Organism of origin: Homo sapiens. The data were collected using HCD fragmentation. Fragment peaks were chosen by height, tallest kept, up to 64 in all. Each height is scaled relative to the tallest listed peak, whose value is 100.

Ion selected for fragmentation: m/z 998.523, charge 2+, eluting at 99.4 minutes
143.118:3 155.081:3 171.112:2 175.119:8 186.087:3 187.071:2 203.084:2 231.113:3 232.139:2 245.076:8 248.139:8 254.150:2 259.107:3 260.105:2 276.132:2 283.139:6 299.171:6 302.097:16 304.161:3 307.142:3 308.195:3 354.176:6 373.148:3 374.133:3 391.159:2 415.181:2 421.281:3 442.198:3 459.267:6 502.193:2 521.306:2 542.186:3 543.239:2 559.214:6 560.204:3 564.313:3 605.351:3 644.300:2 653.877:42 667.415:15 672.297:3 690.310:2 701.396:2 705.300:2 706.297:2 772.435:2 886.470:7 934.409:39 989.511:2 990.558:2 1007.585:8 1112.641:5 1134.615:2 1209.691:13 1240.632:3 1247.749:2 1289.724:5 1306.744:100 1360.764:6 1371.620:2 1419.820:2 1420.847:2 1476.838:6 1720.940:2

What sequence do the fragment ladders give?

The precursor's neutral mass is 1995.031 Da, given m/z 998.523 and charge 2+.

y-ion ladder, read starting at the C-terminus, from H2O plus a proton (19.018):
y1 175.119: +156.101 = R
y2 232.139: +57.020 = G
y4 459.267: +227.128 = maybe A + R, or L/I + N, or Q + V; order not shown
y6 701.396: +242.129 = maybe E + L/I, or K + N; order not shown
y7 772.435: +71.039 = A
y8 886.470: +114.035 = N
y10 1112.641: +226.171 = maybe L/I + L/I
y11 1209.691: +97.050 = P
y12 1306.744: +97.053 = P
y13 1419.820: +113.076 = L/I
y14 1476.838: +57.018 = G
Interval from the last y ion to the full peptide (MH+): 519.20 = a stretch of undetermined residues

b series, read from the N-terminus, starting from a proton (1.007):
b2 276.132: +275.125 = maybe F + Q, or K + M(+15.99); order not shown
b3 391.159: +115.027 = D
b 690.310: +299.151 = maybe L/I + W; order not shown

From b 391.159, y 1476.838 and the neutral mass: 129.05 = E

These singly charged ions give only part of the sequence: <gap 275.125>DEGLPP<gap 226.171>NA<gap 242.129><gap 227.128>GR. Any L could be I.

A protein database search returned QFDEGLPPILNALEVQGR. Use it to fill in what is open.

275.125 = QF (calculated 275.127)
226.171 = IL (calculated 226.168)
242.129 = LE (calculated 242.127)
227.128 = VQ (calculated 227.127)
Peptide mass: 1995.043 Da (calculated).

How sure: confident, 99%
Marked peaks:
ion	m/z
int(GL-CO)	143.118
int(GL)	171.112
y1	175.119
int(NA)	186.087
int(EG)	187.071
y2	232.139
int(DE)	245.076
a2	248.139
b2-NH3	259.107
b2	276.132
int(LNA)	299.171
int(DEG)	302.097
int(LPP)	308.195
b3-H2O	373.148
b3-NH3	374.133
b3	391.159
int(DEGL)	415.181
int(LPPI)	421.281
y4	459.267
b4-H2O	502.193
b5-H2O	559.214
b5-NH3	560.204
y11 2+	605.351
y12 2+	653.877
b6-H2O	672.297
b6	690.310
y6	701.396
y7	772.435
y8	886.470
precursor-H2O 2+	989.511
y10	1112.641
y11	1209.691
y12-NH3	1289.724
y12	1306.744
y13	1419.820
y14	1476.838
y16	1720.940